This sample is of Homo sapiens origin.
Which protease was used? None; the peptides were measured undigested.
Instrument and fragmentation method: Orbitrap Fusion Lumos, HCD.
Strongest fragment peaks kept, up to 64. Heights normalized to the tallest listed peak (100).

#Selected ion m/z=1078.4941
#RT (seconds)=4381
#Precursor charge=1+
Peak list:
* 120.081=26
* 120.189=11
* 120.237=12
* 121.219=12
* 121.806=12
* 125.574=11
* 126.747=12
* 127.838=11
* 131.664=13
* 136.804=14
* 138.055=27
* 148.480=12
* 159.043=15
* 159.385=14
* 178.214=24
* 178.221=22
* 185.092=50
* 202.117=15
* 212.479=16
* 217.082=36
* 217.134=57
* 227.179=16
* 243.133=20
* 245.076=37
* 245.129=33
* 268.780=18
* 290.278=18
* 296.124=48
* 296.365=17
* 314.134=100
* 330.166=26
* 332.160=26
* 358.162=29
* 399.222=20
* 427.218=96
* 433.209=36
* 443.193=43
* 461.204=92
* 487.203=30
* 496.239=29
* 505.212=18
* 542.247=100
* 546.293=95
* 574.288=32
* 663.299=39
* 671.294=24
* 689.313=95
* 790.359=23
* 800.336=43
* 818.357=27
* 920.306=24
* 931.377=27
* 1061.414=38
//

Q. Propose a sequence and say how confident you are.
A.
* FPSELDEEL: almost certain, 99%

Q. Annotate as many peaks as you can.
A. y4 = 505.212, b2 = 245.129, b3 = 332.160, b4 = 461.204, b5 = 574.288, b6 = 689.313, b7 = 818.357, y2-H2O = 243.133, y4-H2O = 487.203, b4-H2O = 443.193, a2 = 217.134, a4 = 433.209, a5 = 546.293, a7 = 790.359, int PSE-H2O = 296.124, int PSE = 314.134, int SEL = 330.166, int ELD = 358.162, int PSEL = 427.218, int PSELD = 542.247, immonium F = 120.081

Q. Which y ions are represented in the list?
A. y4.

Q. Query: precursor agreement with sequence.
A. The mass error is +0.2 ppm, as the calculated m/z is 1078.4939.

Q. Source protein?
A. Zinc finger homeobox protein 3 (ZFHX3, Q15911), residues 495 to 503.

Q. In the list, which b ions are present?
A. b2, b3, b4, b5, b6 and b7.